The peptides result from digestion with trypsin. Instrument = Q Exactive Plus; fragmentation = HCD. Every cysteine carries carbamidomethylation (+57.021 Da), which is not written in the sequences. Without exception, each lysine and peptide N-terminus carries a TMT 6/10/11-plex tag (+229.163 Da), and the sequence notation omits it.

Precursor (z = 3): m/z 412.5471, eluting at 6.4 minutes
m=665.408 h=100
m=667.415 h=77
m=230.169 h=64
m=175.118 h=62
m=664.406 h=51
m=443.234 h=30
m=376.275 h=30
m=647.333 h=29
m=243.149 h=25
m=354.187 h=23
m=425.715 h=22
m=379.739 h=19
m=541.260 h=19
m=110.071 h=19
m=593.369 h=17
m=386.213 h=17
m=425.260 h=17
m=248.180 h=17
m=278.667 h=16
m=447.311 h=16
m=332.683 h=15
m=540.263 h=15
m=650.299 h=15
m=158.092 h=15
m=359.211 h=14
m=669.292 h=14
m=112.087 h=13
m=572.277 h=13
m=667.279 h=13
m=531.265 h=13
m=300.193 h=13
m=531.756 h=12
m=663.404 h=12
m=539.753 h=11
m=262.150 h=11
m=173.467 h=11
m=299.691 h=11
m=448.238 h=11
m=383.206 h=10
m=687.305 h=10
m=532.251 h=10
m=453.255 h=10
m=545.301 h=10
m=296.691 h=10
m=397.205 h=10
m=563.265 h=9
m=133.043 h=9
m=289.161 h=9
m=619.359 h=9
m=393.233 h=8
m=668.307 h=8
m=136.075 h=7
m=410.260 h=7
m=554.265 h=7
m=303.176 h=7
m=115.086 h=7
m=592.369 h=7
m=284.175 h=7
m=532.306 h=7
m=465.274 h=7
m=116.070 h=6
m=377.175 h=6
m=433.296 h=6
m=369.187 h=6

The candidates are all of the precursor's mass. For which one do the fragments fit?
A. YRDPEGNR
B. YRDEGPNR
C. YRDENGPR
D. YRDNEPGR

B

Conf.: 99%
Identified fragments: 112.087 (imm R-NH3); 136.075 (imm Y); 158.092 (y_1-NH3); 175.118 (y_1); 230.169 (intact tag); 289.161 (y_2); 332.683 (b_3++); 369.187 (y_3-NH3); 386.213 (y_3); 393.233 (b_1); 397.205 (b_4++); 425.715 (b_5++); 443.234 (y_4); 531.265 (b_7++); 532.306 (b_2-NH3); 554.265 (y_5-H2O); 572.277 (y_5); 647.333 (b_3-NH3); 669.292 (y_6-H2O); 687.305 (y_6)